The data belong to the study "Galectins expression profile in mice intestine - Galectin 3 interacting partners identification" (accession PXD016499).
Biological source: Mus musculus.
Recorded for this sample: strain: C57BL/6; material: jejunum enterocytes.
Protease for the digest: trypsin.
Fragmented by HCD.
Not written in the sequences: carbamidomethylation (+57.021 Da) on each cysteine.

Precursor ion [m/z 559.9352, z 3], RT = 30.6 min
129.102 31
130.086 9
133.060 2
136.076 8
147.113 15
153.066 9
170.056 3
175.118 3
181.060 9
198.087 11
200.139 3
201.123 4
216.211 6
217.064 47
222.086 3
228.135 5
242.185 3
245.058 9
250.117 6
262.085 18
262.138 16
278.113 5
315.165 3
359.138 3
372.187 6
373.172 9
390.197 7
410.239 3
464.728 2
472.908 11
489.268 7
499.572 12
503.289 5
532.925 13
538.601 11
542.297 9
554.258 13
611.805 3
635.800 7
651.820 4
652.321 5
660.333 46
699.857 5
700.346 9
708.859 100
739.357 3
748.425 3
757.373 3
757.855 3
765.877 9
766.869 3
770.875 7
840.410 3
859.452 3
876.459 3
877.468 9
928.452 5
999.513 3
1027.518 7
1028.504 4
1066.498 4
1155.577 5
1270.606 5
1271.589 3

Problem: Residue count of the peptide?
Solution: The peptide has 14 residues.

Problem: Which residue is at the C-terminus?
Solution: The residue is lysine (K).

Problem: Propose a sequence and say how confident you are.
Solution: M[Oxidation]NPPRPETSYVQDK
Reliability: 99%

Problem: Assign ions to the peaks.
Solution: y12^2 708.859, y11^2 660.333, y1-H2O 129.102, b2 262.085, y2 262.138, y1 147.113, prec-NH3^3 554.258, y12^3 472.908, b2-CH4SO 198.087, prec-CH4SO^3 538.601, y3-NH3 373.172, y13^2 765.877, y12-NH3^2 700.346, b2-NH3 245.058, y1-NH3 130.086, Y immonium 136.076, y4 489.268, b11-H2O^2 635.800, y3 390.197, y3-H2O 372.187, internal VQ 228.135, y12-H2O^2 699.857, y5 652.321, y11-NH3^2 651.820, y9 1066.498, internal VQ-CO 200.139, y6 739.357, y7 840.410, y10^2 611.805, y13-NH3^2 757.373, b3 359.138, b11-NH3 1271.589